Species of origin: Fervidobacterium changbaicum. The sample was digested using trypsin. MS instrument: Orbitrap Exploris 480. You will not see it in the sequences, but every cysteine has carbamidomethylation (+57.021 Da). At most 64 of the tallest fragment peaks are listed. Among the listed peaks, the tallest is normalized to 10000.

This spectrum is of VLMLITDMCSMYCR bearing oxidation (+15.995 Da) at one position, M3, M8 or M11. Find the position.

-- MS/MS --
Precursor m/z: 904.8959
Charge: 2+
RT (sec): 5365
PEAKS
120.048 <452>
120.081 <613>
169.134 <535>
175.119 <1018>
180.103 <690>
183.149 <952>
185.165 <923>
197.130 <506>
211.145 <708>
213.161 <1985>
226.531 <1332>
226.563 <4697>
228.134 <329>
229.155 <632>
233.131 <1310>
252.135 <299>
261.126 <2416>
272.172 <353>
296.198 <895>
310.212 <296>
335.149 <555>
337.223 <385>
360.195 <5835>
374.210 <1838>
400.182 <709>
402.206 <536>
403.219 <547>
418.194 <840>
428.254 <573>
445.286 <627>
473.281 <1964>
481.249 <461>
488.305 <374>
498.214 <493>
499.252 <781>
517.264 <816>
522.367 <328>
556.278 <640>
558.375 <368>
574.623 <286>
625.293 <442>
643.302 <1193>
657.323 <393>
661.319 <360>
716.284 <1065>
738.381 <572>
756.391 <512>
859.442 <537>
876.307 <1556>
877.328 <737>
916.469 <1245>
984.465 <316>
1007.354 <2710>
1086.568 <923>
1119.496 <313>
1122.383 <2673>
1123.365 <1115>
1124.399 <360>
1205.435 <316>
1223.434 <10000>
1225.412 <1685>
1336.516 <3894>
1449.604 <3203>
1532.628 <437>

b3 at 360.195, y9 at 1223.434 and y10 at 1336.516 can be explained by M3 but not by M8. Modification at M3 explains b3 at 360.195, y9 at 1223.434 and y10 at 1336.516; modification at M11 does not. The site of modification is M3; the peptide is VLM(+15.99)LITDMCSMYCR.

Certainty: very strong
Peak assignments: {"175.119": "y1", "335.149": "y2", "498.214": "y3", "716.284": "y5", "876.307": "y6", "1007.354": "y7", "1122.383": "y8", "1223.434": "y9", "1336.516": "y10", "1449.604": "y11", "213.161": "b2", "360.195": "b3", "473.281": "b4", "1205.435": "y9-H2O", "1532.628": "y12-CH4SO", "296.198": "b3-CH4SO", "522.367": "b5-CH4SO", "185.165": "a2", "445.286": "a4", "233.131": "int LM(+15.99)-CO", "261.126": "int LM(+15.99)", "374.210": "int LM(+15.99)L"}